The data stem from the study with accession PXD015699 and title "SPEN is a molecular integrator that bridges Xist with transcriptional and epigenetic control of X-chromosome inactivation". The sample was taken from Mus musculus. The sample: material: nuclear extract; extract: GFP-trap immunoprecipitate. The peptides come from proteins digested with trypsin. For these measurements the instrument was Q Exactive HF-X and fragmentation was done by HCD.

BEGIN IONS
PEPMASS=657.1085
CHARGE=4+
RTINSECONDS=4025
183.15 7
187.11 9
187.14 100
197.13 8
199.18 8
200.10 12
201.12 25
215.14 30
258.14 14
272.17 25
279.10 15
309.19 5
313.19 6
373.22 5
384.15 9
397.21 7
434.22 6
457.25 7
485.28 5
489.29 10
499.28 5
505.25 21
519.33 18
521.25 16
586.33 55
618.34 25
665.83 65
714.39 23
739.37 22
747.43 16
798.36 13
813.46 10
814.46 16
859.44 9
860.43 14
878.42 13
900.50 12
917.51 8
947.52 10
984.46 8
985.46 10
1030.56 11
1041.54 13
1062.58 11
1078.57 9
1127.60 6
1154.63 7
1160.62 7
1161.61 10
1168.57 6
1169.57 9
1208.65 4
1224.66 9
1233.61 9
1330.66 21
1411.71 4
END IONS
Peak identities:
521.25  y4
747.43  y6 +LI
1030.56  y8 +PW
1127.60  y9 +P
1224.66  y10 +P
1062.58  y19^2+
201.12  b2 +IS
457.25  y4-CH4SO
Peptide call: ISLGMPVGPNAHKVPPPWLIAM(ox)QR
P(correct): 0.55
Lower-ranked matches: ISLGM(ox)PVGPNAHKVPPPWLIAMQR [0.15]; ISLGMPVGPNAHKVPPPW(ox)LIAMQR [0.10]; ISLGMPVGPNAHKVPPP(ox)WLIAMQR [0.05]
The peaks do not settle the modification site.
From protein: Splicing factor 3B subunit 2 (Sf3b2, Q3UJB0)
Taxon: Mus musculus
Observed mass: 2624.405 Da